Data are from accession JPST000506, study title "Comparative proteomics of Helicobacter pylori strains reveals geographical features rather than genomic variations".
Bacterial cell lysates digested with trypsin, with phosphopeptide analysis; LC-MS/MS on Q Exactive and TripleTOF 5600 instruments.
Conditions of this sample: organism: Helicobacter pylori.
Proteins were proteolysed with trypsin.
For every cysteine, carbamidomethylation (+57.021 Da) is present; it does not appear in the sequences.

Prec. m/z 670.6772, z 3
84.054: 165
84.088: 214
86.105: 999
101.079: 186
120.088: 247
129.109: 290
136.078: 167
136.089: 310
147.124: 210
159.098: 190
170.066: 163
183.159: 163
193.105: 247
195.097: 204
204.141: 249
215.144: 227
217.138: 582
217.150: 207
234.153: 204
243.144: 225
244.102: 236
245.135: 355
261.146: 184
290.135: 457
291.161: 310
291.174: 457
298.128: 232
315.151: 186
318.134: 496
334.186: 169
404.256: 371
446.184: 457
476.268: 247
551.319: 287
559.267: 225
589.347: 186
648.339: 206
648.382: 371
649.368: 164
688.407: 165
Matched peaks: 204.141 -> y(2) | 291.161 -> y(3) | 404.256 -> y(4) | 551.319 -> y(5) | 648.382 -> y(6) | 318.134 -> b(2) | 446.184 -> b(3) | 559.267 -> b(4) | 290.135 -> a(2) | 136.078 -> imm(Y)
Leading candidate: MWQIIGYDQNIPFLSGK, firm
Molecular formula: C94H140N22O25S; Intensity explained: 30%; Order taken from the database: M1-W2, I5-I11, G16-K17